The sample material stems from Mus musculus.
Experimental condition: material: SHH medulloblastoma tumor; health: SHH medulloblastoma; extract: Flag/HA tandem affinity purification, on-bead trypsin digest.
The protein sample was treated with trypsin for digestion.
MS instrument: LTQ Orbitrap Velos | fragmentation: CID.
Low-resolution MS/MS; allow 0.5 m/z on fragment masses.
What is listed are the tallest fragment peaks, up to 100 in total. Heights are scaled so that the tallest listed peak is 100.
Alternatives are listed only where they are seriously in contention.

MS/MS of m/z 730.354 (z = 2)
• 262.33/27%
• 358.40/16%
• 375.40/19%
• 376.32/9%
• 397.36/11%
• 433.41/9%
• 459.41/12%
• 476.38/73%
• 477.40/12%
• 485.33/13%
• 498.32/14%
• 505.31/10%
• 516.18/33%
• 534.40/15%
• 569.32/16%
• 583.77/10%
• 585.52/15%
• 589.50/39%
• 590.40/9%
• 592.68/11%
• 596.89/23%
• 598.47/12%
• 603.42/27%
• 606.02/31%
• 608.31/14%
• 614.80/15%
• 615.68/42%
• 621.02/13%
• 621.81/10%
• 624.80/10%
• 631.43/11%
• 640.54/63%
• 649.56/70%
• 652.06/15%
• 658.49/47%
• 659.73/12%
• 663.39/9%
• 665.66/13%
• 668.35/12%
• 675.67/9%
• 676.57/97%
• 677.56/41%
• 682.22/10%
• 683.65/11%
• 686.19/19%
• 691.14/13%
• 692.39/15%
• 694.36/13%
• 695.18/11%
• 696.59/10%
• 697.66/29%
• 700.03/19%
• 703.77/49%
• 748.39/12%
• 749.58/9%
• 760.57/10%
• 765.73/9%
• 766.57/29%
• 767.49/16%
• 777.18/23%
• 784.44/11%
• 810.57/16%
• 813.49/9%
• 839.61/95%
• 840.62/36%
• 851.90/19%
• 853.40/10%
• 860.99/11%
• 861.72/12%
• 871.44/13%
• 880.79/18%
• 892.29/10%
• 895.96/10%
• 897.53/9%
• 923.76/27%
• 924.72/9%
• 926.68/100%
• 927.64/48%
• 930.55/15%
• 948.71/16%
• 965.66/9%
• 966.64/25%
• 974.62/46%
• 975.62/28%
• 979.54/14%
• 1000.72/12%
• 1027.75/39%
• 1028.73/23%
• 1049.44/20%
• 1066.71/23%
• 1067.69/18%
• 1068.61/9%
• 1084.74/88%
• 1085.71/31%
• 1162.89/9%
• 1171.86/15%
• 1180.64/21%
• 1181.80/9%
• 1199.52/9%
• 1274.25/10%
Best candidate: SGSGSGTSYSLTISR (prob. 0.99)
Molecular formula: C59H98N18O25
Theoretical neutral mass: 1458.6951 Da
Share of listed intensity explained: 43%
Bonds covered: 11 of 14
Precursor neutral mass: 1458.693 Da
Order not fixed by the main ion series: S1-G2, S3-G4, S14-R15
Matched peaks:
262.33,y2 +SR
375.40,y3 +I
476.38,y4 +T
589.50,y5 +L
676.57,y6 +S
839.61,y7 +Y
926.68,y8 +S
1027.75,y9 +T
1084.74,y10 +G
1171.86,y11 +S
658.49,y13++ +SG
376.32,b5
433.41,b6 +G
534.40,b7 +T
784.44,b9 +SY
871.44,b10 +S
459.41,y4-NH3
1066.71,y10-H2O
603.42,b8-H2O
358.40,y3-NH3 or b5-H2O
477.40,y4 13C
590.40,y5 13C
677.56,y6 13C
840.62,y7 13C
927.64,y8 13C
1028.73,y9 13C
1067.69,y10-H2O 13C